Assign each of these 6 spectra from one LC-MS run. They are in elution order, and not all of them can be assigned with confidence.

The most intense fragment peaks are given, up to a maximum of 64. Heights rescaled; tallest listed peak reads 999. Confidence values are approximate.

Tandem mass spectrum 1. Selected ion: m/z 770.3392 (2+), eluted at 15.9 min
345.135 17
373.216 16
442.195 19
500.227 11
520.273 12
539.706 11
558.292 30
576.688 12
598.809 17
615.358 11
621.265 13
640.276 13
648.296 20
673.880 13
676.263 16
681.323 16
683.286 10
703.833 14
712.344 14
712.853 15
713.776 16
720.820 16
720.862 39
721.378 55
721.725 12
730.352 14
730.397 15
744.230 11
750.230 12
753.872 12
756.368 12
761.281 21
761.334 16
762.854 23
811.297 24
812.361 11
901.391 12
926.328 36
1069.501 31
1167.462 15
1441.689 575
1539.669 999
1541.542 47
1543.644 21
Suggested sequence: AAS(ph)DTERDGLAPEK
Estimated confidence: fairly confident, 85%
Also possible: none of these [doubtful, 15%]
Molecular formula: C59H99N18O28P
Calculated monoisotopic mass: 1538.6614 Da
Organism: Homo sapiens
Fragment matches: 373.216 y3, 539.706 b10-H2O(2+), 558.292 y10(2+), 648.296 b13-H3PO4(2+), 712.344 y7-NH3, 761.334 prec-H2O(2+), 811.297 b7, 926.328 b8, 1069.501 b11-H3PO4, 1167.462 b11, 1539.669 prec

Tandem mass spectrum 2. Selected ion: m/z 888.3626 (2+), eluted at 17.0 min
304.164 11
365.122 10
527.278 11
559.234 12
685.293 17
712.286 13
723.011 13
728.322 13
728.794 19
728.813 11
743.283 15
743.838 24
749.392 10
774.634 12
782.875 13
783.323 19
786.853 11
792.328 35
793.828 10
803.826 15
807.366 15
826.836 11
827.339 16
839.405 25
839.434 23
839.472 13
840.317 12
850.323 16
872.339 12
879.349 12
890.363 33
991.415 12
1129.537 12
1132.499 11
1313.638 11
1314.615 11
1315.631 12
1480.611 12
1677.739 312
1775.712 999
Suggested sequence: S(ph)KS(ph)PPKSPEEEGAVSS
Estimated confidence: fairly confident, 90%
Also possible: -
Molecular formula: C67H112N18O34P2
Calculated monoisotopic mass: 1774.7064 Da
Organism: Homo sapiens
Fragment matches: 365.122 b3-H3PO4, 559.234 b5-H3PO4, 783.323 b14-H2O(2+), 786.853 b15-H3PO4(2+), 792.328 b14(2+), 826.836 b15-H2O(2+), 827.339 b15-NH3(2+), 872.339 b7, 879.349 prec-H2O(2+), 991.415 y10, 1313.638 y13, 1480.611 y14

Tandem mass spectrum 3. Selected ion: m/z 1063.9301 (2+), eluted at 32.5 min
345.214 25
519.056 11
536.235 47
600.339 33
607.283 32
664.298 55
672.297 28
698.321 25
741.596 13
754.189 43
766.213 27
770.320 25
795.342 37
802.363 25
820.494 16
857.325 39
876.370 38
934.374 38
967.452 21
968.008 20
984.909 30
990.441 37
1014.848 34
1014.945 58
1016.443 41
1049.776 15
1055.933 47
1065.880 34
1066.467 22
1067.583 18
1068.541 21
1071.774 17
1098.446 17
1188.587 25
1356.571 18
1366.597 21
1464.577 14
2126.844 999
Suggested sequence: SATLS(ph)STESTASEMQEEMK
Estimated confidence: doubtful, 35%
Also possible: SATLSS(ph)TESTASEMQEEMK [doubtful, 25%]; SATLSST(ph)ESTASEMQEEMK [doubtful, 15%]; SATLSSTES(ph)TASEMQEEMK [doubtful, 5%]; none of these [doubtful, 20%]
Fragment matches, taking the likeliest candidate: 536.235 y4, 664.298 y5, 795.342 y6, 857.325 b8, 934.374 y16(2+), 984.909 y17(2+), 1014.945 prec-H3PO4(2+), 1098.446 b11-H2O, 2126.844 prec

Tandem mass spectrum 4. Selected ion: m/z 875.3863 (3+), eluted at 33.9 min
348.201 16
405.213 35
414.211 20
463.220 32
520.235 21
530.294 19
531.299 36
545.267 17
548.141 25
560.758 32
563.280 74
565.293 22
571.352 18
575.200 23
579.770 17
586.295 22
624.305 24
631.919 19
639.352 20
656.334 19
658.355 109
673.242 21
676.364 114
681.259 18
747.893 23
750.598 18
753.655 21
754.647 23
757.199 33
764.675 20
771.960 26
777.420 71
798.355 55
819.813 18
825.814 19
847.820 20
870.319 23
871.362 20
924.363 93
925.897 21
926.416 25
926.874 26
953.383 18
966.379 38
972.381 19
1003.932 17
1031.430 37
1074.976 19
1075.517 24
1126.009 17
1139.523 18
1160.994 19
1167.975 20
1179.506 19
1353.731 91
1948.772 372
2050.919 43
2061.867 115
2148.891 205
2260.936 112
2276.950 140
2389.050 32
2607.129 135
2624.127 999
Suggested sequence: AYLQSITPQGY(ph)SDSEERESMPR
Estimated confidence: leaning, 65%
Also possible: AYLQSITPQGYS(ph)DSEERESMPR [doubtful, 15%]; none of these [doubtful, 20%]
Organism: Homo sapiens
Fragment matches, taking the likeliest candidate: 405.213 int(YLQ), 545.267 b5-H2O, 560.758 y9(2+), 563.280 b5, 658.355 b6-H2O, 676.364 b6, 777.420 b7, 924.363 y15(2+), 966.379 y16-NH3(2+), 1031.430 y17(2+), 1167.975 b20-H2O(2+), 1948.772 y16, 2061.867 y17, 2148.891 y18, 2276.950 y19, 2624.127 prec

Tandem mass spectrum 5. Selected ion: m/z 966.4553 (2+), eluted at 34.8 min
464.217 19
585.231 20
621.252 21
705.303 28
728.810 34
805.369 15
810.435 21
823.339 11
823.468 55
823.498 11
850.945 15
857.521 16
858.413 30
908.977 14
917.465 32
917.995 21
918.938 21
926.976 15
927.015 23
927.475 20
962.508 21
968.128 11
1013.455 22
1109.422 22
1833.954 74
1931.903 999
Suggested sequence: TDGFAEAIHS(ph)PQVAGVPR
Estimated confidence: tentative, 60%
Also possible: none of these [tentative, 40%]
Fragment matches: 621.252 b6, 805.369 b8, 823.468 y8, 858.413 y16(2+), 917.465 prec-H3PO4(2+), 1109.422 b10, 1931.903 prec

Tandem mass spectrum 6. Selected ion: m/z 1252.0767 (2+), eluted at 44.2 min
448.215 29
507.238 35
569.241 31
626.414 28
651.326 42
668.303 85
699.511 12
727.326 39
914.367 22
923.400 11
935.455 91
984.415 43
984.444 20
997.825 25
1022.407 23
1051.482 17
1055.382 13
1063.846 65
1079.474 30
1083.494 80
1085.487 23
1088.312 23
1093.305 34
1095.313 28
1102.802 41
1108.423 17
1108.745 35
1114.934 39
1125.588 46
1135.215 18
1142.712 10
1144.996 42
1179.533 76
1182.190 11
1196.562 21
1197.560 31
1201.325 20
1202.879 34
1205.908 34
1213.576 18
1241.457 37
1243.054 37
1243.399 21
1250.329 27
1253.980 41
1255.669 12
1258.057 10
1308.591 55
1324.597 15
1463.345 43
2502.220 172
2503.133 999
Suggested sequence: AVY(ph)VVDDAAVLGAEDPAVYGDSAR
Estimated confidence: fairly confident, 90%
Also possible: -
Molecular formula: C106H164N27O41P
Calculated monoisotopic mass: 2502.1316 Da
Organism: Homo sapiens
Fragment matches: 448.215 y4, 668.303 y6, 935.455 y9, 984.415 b9, 1083.494 b10, 1179.533 y11, 1196.562 b11, 1197.560 b11 13C, 1243.054 prec-H2O(2+), 1324.597 b13, 2503.133 prec

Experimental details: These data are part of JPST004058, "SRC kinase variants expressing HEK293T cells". The sample was taken from Homo sapiens. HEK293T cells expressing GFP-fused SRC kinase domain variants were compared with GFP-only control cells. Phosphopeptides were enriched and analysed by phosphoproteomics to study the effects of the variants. The sample: strain: HEK293T; material: cell lysate; extract: TiO2 phosphopeptide enrichment. Proteolysis: trypsin.